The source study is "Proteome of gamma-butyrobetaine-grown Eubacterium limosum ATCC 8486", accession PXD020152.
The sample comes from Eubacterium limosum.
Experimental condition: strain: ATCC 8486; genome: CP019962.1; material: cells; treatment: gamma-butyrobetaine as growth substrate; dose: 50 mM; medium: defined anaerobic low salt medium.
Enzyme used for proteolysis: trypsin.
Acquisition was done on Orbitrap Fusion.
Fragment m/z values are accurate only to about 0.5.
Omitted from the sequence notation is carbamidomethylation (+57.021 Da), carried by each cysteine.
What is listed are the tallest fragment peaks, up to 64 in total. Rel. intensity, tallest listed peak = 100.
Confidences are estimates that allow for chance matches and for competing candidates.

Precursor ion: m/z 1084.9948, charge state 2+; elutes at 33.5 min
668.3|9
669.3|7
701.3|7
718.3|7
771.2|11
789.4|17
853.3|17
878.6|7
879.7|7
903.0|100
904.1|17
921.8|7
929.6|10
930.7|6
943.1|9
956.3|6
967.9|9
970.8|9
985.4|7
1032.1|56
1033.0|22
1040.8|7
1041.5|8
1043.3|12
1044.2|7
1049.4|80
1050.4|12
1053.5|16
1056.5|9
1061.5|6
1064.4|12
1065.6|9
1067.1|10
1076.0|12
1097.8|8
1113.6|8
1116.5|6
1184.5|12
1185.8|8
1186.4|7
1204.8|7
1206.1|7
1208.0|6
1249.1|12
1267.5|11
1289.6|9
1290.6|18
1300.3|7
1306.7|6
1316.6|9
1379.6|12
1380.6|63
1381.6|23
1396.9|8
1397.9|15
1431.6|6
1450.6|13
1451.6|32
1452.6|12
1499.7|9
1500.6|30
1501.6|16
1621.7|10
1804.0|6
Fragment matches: 853.3 (y7), 1053.5 (y9), 1184.5 (y10), 1380.6 (y12), 1451.6 (y13), 1621.7 (y15), 718.3 (b7), 789.4 (b8), 985.4 (b10), 1116.5 (b11), 1316.6 (b13), 1431.6 (b14), 701.3 (b7-NH3), 771.2 (b8-H2O), 1186.4 (b12-NH3), 1076.0 (precursor-H2O²⁺), 1381.6 (y12+i), 1452.6 (y13+i)
Match: CVGACGLAPVMSIN[Deamidated]EDVYGR, probable
Chemical formula: C90H145N25O31S3
Monoisotopic mass: 2167.9700 Da
Matched intensity: 29%
Cleavages seen: 7 of 19
Observed mass: 2167.975 Da